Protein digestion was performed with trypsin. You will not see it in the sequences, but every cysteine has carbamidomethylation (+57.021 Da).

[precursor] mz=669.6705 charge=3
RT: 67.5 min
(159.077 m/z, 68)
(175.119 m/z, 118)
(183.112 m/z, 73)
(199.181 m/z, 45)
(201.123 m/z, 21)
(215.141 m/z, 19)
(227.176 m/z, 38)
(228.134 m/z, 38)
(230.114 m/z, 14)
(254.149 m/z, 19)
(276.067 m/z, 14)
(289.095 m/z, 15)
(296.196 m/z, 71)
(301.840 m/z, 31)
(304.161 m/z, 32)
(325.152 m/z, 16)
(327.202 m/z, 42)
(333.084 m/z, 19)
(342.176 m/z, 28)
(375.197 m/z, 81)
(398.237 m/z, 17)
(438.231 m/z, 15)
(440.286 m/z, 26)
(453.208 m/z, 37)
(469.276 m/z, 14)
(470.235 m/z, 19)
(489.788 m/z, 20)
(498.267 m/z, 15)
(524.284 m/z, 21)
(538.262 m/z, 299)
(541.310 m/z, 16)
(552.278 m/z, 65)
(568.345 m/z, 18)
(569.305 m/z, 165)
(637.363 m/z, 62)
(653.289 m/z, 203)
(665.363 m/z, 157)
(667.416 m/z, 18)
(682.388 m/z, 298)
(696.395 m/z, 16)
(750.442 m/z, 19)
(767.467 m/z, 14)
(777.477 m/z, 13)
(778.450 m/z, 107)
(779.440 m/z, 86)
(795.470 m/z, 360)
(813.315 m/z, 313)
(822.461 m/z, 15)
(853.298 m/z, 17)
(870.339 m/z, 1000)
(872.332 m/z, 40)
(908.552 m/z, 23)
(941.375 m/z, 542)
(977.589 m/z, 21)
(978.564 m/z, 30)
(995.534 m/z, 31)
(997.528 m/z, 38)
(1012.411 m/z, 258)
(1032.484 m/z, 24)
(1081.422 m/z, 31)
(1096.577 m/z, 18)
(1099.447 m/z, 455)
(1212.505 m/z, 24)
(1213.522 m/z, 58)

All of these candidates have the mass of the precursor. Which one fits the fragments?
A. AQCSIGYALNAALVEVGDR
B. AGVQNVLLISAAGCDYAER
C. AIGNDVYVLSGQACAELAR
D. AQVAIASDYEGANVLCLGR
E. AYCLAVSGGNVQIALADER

B, namely AGVQNVLLISAAGCDYAER. Compare the matched b and y ions: 1 for A, 16 for B, 1 for C, 1 for D and 2 for E.

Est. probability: 0.98
Ions assigned: 159.077 -> internal SA | 175.119 -> y1 | 183.112 -> internal IS-H2O | 199.181 -> internal LL-CO | 201.123 -> internal IS | 227.176 -> internal LL | 228.134 -> b3 | 230.114 -> internal SAA | 289.095 -> internal AGC | 304.161 -> y2 | 327.202 -> internal NVL | 333.084 -> internal GCD | 342.176 -> internal VQN | 375.197 -> y3 | 440.286 -> internal NVLL | 453.208 -> b5-NH3 | 470.235 -> b5 | 538.262 -> y4 | 541.310 -> a6 | 552.278 -> b6-NH3 | 569.305 -> b6 | 653.289 -> y5 | 665.363 -> b7-NH3 | 682.388 -> b7 | 778.450 -> b8-NH3 | 795.470 -> b8 | 813.315 -> y6 | 870.339 -> y7 | 908.552 -> b9 | 941.375 -> y8 | 978.564 -> b10-NH3 | 1012.411 -> y9 | 1081.422 -> y10-H2O | 1099.447 -> y10